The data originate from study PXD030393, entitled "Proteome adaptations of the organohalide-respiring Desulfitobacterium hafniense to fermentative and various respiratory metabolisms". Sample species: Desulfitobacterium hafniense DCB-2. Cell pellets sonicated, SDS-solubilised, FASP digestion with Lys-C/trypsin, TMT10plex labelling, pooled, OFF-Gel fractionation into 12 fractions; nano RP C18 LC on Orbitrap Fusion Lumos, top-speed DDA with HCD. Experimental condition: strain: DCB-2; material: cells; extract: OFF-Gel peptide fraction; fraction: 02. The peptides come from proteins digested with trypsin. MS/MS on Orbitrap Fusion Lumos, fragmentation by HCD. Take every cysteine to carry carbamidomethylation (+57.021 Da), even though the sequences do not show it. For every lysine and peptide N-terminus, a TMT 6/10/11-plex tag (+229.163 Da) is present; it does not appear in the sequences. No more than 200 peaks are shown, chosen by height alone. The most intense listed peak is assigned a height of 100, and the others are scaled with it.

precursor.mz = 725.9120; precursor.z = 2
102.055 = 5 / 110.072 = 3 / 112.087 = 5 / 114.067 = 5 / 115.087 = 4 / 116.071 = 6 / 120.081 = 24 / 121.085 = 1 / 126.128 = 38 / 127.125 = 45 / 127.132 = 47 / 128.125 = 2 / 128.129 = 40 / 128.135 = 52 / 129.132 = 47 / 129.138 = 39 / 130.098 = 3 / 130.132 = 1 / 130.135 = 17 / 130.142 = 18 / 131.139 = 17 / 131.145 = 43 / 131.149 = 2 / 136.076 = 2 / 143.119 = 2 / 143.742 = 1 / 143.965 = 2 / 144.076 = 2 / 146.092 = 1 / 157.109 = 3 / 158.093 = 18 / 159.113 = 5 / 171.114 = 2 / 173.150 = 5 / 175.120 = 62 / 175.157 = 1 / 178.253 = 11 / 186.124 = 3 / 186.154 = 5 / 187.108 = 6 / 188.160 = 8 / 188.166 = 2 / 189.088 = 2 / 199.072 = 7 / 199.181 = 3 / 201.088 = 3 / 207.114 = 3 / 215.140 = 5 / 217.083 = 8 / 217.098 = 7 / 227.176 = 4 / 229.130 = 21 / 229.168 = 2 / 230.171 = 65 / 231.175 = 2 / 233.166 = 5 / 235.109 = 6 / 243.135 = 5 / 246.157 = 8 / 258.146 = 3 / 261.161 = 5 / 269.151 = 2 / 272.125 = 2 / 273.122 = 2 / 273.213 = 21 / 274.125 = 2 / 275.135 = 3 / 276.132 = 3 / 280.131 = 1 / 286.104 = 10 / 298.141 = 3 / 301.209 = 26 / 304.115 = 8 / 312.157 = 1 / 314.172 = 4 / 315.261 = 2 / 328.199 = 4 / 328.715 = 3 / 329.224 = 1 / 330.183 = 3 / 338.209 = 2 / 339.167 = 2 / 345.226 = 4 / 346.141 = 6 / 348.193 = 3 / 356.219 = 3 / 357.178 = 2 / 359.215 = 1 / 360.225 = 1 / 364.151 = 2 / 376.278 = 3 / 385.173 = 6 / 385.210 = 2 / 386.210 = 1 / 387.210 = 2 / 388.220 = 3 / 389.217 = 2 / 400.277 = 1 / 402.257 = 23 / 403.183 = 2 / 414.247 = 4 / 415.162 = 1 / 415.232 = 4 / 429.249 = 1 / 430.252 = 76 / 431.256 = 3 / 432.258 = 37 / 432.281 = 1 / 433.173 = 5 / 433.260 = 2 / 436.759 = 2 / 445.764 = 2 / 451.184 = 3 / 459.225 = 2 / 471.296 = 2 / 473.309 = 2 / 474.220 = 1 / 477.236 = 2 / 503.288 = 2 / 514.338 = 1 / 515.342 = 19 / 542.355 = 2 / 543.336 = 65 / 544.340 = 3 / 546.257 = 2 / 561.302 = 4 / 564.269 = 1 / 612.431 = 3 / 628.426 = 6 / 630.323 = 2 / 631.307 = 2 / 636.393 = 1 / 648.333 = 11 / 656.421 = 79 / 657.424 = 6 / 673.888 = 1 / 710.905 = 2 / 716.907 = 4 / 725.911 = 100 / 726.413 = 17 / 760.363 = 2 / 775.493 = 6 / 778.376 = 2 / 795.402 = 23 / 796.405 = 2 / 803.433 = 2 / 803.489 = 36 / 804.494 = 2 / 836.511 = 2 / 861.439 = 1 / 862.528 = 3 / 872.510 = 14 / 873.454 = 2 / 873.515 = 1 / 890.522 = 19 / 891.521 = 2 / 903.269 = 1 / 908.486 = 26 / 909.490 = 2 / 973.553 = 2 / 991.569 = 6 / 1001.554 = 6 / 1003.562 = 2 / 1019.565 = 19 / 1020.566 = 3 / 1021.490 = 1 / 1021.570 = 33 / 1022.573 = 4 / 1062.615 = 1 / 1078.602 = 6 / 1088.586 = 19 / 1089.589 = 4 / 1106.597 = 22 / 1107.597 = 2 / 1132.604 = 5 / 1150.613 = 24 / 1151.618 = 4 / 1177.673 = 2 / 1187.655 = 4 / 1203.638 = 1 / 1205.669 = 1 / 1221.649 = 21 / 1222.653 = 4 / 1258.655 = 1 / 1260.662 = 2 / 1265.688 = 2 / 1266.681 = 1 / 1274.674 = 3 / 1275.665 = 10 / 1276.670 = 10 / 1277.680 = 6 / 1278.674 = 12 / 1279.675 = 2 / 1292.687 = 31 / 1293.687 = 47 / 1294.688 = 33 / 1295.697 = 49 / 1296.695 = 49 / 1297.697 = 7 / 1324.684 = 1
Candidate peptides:
1) AEILFSESVAR [0.99]
PTMs: only the fixed ones
Calculated mass: 1449.8030 Da
Mass error: +4.4 ppm
Intensity explained: 77%
Backbone bonds with an ion: 10 of 10
Protein: GHMP kinase (Dhaf_1308, B8G246)
Residues: 40-50
Species: Desulfitobacterium hafniense
Interpreted peaks: y1+ 175.120 | y2+ 246.157 | y3+ 345.226 | y4+ 432.258 | y5+ 561.302 | y6+ 648.333 | y7+ 795.402 | y8+ 908.486 | y9+ 1021.570 | y10+ 1150.613 | b1+ 301.209 | b2+ 430.252 | b3+ 543.336 | b4+ 656.421 | b5+ 803.489 | b6+ 890.522 | b7+ 1019.565 | b8+ 1106.597 | b9+ 1205.669 | y1-H2O+ 157.109 | y1-NH3+ 158.093 | y2-NH3+ 229.130 | y3-NH3+ 328.199 | y4-H2O+ 414.247 | y4-NH3+ 415.232 | y6-H2O+ 630.323 | y6-NH3+ 631.307 | y7-NH3+ 778.376 | y9-H2O+ 1003.562 | y10-H2O+ 1132.604 | b6-H2O+ 872.510 | b7-H2O+ 1001.554 | b8-H2O+ 1088.586 | b9-H2O+ 1187.655 | a1+ 273.213 | a2+ 402.257 | a3+ 515.342 | a4+ 628.426 | a5+ 775.493 | a6+ 862.528 | a7+ 991.569 | a8+ 1078.602 | a9+ 1177.673 | precursor-H2O++ 716.907 | precursor++ 725.911 | internal-VA-CO 143.119 | internal-SV-CO 159.113 | internal-VA 171.114 | internal-SV 187.108 | internal-SE-CO 189.088 | internal-SE-H2O 199.072 | internal-IL-CO 199.181 | internal-FS-CO 207.114 | internal-EI-CO 215.140 | internal-SE 217.083 | internal-FS-H2O 217.098 | internal-IL 227.176 | internal-LF-CO 233.166 | internal-FS 235.109 | internal-EI 243.135 | internal-SVA 258.146 | internal-LF 261.161 | internal-SES-H2O 286.104 | internal-SES 304.115 | internal-LFS-H2O 330.183 | internal-EIL-H2O 338.209 | internal-FSE-H2O 346.141 | internal-LFS 348.193 | internal-EIL 356.219 | internal-FSE 364.151 | internal-SESV 403.183 | internal-FSES 451.184 | internal-LFSE 477.236 | internal-EILF 503.288 | imm. E 102.055 | imm. R-NH3 112.087 | imm. F 120.081 | intact tag 230.171 | reporter ion 126.128 | reporter ion 127.125 | reporter ion 127.132 | reporter ion 128.125 | reporter ion 128.129 | reporter ion 128.135 | reporter ion 129.132 | reporter ion 129.138 | reporter ion 130.132 | reporter ion 130.135 | reporter ion 130.142 | reporter ion 131.139 | reporter ion 131.145 | reporter ion 131.149 | imm. F M+1 121.085 | intact tag M+1 231.175 | b2+ M+1 431.256 | y4+ M+1 433.260 | b3+ M+1 544.340 | b4+ M+1 657.424 | precursor++ M+1 726.413 | y7+ M+1 796.405 | b5+ M+1 804.494 | b6-H2O+ M+1 873.515 | b6+ M+1 891.521 | y8+ M+1 909.490 | b7+ M+1 1020.566 | y9+ M+1 1022.573 | b8-H2O+ M+1 1089.589 | b8+ M+1 1107.597 | y10+ M+1 1151.618